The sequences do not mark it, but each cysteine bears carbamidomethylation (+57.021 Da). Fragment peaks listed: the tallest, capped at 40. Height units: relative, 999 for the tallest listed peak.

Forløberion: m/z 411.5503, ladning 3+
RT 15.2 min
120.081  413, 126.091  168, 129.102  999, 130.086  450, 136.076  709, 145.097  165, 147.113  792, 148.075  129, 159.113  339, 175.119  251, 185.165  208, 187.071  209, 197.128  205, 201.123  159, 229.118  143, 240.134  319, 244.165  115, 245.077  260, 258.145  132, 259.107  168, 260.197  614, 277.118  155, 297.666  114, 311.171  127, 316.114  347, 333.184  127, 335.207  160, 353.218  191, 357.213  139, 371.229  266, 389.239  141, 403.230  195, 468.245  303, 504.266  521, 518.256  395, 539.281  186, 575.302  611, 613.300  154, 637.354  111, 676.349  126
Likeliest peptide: EKLDATADEIK
Posterior probability: 99%
Modifications: none
Monoisotopic mass: 1231.6296 Da
Matched intensity: 61%
Ion assignments:
129.10  y1-H2O
130.09  y1-NH3
147.11  y1
187.07  int(DA)
201.12  int(LD-CO)
229.12  int(LD)
240.13  b2-H2O
245.08  int(DE)
258.15  b2
260.20  y2
316.11  int(ADE)
353.22  b3-H2O
357.21  int(KLD)
371.23  b3
389.24  y3
468.25  b4-H2O
504.27  y4
539.28  b5-H2O
575.30  y5
676.35  y6

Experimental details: Cecal microbial cells incubated anaerobically at 37 °C in 10-fold diluted Gifu medium with 4 g/l inulin or U-13C-inulin; proteins trypsin-digested; label-free DDA LC-MS/MS on Orbitrap Fusion. Digest: trypsin. The fragmentation method was HCD, and the measurements were made on Orbitrap Fusion.